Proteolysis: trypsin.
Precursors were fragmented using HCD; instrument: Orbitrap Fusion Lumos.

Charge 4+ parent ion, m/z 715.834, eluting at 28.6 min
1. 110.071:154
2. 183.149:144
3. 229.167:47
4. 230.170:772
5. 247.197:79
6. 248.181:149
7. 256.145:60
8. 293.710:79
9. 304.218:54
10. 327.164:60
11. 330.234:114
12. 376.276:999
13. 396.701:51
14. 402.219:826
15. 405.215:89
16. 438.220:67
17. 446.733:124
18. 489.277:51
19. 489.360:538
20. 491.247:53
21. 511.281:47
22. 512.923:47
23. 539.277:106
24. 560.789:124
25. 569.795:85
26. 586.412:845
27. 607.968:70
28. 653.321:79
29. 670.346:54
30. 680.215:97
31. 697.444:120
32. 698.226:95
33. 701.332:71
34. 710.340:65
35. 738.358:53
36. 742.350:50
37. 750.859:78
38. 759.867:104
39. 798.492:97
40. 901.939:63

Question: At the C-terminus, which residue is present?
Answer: Lysine, K.

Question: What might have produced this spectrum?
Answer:
- (+229.16)-GDHNRT(+79.97)LDRS(+79.97)GDLGDM(+15.99)EPLK(+229.16) 0.99

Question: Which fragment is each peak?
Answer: H immonium 110.071, tag ion 230.170, y3++ 293.710, b4++ 327.164, y1 376.276, b5-NH3++ 396.701, b2 402.219, b5++ 405.215, b6-H3PO4++ 446.733, y2 489.360, a3 511.281, b3 539.277, b8-H3PO4++ 560.789, y3 586.412, b4 653.321, y4-H2O 697.444, y5-CH4SO 798.492

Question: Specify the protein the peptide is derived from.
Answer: Catenin delta-1 (CTNND1, O60716), residues 911 to 930.